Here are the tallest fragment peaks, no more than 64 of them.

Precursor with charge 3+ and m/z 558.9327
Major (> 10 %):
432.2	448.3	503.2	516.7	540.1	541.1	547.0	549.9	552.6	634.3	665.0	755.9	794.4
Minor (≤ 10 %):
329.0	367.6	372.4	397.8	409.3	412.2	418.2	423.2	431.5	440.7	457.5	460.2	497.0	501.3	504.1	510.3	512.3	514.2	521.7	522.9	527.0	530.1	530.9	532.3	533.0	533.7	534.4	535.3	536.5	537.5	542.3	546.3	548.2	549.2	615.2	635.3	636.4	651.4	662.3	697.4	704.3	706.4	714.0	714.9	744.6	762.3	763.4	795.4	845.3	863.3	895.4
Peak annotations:
547.0	y(5)
634.3	y(6) +S
794.4	y(7) +C(+57.02)
397.8	y(7)^2+
895.4	y(8) +T
448.3	y(8)^2+
665.0	y(12)^2+
532.3	b(5)
329.0	b(3)-H2O
762.3	b(7)-H2O
432.2	b(8)-H2O^2+
755.9	b(14)-H2O^2+
635.3	y(6) M+1
763.4	b(7)-H2O M+1
795.4	y(7) M+1
Best hit: EGC(+57.02)GKTFTC(+57.02)SSTLVK
Match confidence: 99%
Other possibilities: none close
PTMs: carbamidomethylation on C3 and carbamidomethylation on C9
Chemical formula: C69H115N19O25S2
Matched intensity: 47%
Measured neutral mass: 1673.776 Da
Cleavage: one end was not made by the enzyme
Order not fixed by the main ion series: E1-C3, G4-K5, T6-F7, S11-K15

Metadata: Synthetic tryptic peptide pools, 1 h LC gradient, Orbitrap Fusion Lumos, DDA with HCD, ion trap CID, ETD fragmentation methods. Sample conditions: run type: standard; material: synthetic tryptic peptide pool. Precursors were fragmented using CID. Fragments were measured at unit resolution, so match them within 0.5 m/z. No biological sample was used; the peptides were synthesised.